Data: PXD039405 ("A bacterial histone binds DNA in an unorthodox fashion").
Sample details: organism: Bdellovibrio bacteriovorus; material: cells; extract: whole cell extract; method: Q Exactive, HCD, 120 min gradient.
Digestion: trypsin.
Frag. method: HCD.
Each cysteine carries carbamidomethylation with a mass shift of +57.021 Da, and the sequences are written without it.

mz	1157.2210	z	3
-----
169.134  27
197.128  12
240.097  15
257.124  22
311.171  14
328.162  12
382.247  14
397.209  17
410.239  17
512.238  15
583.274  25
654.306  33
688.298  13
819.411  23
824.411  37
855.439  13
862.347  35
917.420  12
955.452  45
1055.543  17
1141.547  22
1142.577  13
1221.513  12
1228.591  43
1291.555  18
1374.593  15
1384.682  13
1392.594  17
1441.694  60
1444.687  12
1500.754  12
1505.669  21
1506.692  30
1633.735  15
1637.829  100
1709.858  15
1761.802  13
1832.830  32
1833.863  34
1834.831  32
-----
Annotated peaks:
169.13  internal PV-28
197.13  internal PV
257.12  internal QQ
311.17  internal PVGG
328.16  internal QQA
397.21  y3
410.24  internal PVGGV
512.24  y4
583.27  y5
654.31  y6
688.30  b14-17(2+)
819.41  y17(2+)
824.41  y8
862.35  b9
955.45  y9
1141.55  y11
1228.59  y12
1291.56  b13
1374.59  b14-18
1384.68  y14
1392.59  b14
1441.69  y15
1505.67  b15
1633.74  b16
1637.83  y17
1761.80  b17
1832.83  b18
Ranking:
1. GFGSGFDGHPFNATIQQAPVGGVSSVMGLAADYSK (high, 99%)
Chemical formula: C154H229N41O49S
Error: +0.1 ppm
Bonds covered: 17 of 34
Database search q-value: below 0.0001
Protein: Uncharacterized protein (Bd1160, Q6MNS7)
Residues: 145-179
Measured neutral mass: 3468.641 Da
Order not fixed by the main ion series: G1-H9, P10-A13, P19-V20, G22-V23, S25-V26, G28-L29, Y33-K35